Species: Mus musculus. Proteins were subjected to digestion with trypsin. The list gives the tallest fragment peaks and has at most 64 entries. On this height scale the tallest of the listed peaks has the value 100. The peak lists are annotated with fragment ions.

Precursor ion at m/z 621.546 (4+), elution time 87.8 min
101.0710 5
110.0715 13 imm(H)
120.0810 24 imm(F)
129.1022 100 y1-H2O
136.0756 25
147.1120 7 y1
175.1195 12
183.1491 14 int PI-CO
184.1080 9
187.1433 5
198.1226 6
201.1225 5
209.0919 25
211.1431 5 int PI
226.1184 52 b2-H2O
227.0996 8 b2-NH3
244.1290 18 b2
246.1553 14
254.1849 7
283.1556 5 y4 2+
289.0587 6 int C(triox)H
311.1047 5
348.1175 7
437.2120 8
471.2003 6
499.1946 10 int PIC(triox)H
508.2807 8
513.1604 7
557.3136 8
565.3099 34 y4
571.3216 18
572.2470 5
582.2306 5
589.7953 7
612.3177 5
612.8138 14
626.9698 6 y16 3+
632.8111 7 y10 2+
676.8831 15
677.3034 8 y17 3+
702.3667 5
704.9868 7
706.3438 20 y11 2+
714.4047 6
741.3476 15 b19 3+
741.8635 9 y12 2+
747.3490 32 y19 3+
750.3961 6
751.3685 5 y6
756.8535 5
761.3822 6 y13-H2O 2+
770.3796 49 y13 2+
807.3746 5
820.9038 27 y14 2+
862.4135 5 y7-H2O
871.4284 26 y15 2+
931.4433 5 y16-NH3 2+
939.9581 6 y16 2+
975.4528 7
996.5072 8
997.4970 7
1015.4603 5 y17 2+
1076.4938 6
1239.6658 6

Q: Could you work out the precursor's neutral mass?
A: Multiplying (m/z − 1.00728) by 4 gives a neutral mass of 2482.155 Da.

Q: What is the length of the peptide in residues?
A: Residue count: 21.

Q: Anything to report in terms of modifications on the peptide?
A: Yes, the peptide is modified: trioxidation on C5.

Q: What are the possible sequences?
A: DKPIC(triox)HTTGAFLRDEADFRDK [probable, 85%]

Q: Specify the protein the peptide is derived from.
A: Integrin alpha-IIb (Itga2b, Q9QUM0), residues 571 to 591; the same sequence is also encoded elsewhere (other genes: 1).